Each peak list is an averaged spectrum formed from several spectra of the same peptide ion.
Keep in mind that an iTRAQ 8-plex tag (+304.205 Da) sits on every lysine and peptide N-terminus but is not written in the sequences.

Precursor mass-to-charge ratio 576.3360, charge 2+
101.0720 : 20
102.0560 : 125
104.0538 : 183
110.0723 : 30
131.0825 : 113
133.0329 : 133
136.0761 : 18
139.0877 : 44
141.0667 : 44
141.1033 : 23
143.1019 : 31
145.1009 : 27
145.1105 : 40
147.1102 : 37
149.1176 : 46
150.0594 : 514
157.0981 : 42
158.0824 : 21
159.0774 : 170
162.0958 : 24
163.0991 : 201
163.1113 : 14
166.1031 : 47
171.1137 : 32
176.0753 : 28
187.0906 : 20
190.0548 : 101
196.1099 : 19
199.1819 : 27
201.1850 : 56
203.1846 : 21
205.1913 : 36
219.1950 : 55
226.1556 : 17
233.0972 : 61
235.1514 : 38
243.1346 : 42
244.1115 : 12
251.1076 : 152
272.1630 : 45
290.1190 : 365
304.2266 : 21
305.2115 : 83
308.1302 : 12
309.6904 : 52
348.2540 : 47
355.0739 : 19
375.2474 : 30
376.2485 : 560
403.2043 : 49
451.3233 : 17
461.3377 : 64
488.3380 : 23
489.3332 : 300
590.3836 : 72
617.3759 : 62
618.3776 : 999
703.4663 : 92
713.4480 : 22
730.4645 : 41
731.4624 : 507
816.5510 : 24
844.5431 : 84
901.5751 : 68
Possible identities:
1. AIELLGTM | very strong, 99%
Modifications: only the fixed ones | Theoretical neutral mass: 1150.6575 Da | Taxon: Escherichia coli
Ions assigned: imm. E (102.06); imm. M (104.05); GT-CO internal (131.08); GT-H2O internal (141.07); y1 (150.06); GT internal (159.08); LG internal (171.11); y2-H2O (233.10); IE internal (243.13); y2 (251.11); LGT internal (272.16); y3-H2O (290.12); whole tag (305.21); y3 (308.13); a1 (348.25); b1 (376.25); y4-H2O (403.20); a2 (461.34); b2 (489.33); a3 (590.38); b3 (618.38); a4 (703.47); b4-H2O (713.45); b4 (731.46); a5 (816.55); b5 (844.54); b6 (901.58)

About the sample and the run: Organism(s): Escherichia coli. The peptide ions were fragmented by HCD.